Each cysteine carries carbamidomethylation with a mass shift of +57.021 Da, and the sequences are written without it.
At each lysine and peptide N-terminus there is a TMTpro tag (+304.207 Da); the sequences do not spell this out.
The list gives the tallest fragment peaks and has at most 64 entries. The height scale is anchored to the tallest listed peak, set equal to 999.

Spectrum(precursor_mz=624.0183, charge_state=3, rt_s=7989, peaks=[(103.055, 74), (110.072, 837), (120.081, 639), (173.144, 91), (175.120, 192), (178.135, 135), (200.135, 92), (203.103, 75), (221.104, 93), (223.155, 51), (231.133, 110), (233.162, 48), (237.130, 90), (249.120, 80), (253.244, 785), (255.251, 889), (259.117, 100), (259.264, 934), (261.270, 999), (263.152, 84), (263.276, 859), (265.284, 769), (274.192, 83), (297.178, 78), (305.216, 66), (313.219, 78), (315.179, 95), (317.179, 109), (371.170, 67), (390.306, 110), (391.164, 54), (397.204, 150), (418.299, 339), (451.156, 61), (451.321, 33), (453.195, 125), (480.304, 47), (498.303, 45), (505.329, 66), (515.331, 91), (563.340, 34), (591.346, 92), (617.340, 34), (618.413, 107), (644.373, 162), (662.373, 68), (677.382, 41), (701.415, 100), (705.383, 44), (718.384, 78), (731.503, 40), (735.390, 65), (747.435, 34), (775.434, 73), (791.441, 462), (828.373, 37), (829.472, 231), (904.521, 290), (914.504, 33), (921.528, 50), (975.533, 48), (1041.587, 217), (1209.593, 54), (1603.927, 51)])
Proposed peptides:
#1 IPEGQHLFENLLR: 99%
Modified residues: only the fixed ones; Molecular formula: C79[13C]7H137N21[15N]2O23; Precursor error: -5.5 ppm; Matched intensity: 32%; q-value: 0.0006; Source protein: Nesprin-3 (Syne3, G3HZ73); Protein positions: 850-862; Protein's organism: Cricetulus griseus; Observed mass: 1869.033 Da; Order taken from the database: P2-G4
Fragment matches: 110.07 -> immonium H; 120.08 -> immonium F; 175.12 -> y1; 305.22 -> intact tag; 390.31 -> a1; 391.16 -> internal FEN; 418.30 -> b1; 498.30 -> y4-NH3; 515.33 -> y4; 644.37 -> y5; 701.42 -> b4; 735.39 -> b10++; 791.44 -> y6; 829.47 -> b5; 904.52 -> y7; 1041.59 -> y8

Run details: Sample species: Cricetulus griseus. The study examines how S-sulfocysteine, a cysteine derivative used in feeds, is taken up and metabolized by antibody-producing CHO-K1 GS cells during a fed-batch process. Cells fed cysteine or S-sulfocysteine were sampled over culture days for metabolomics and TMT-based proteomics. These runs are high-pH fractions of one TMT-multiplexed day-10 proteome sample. The sample: run type: fraction series; strain: CHO-K1 GS; material: cells; extract: tryptic peptides, high pH reversed-phase fraction; fraction: fraction 3. Digestion protease: trypsin. Note that the instrument was timsTOF Pro.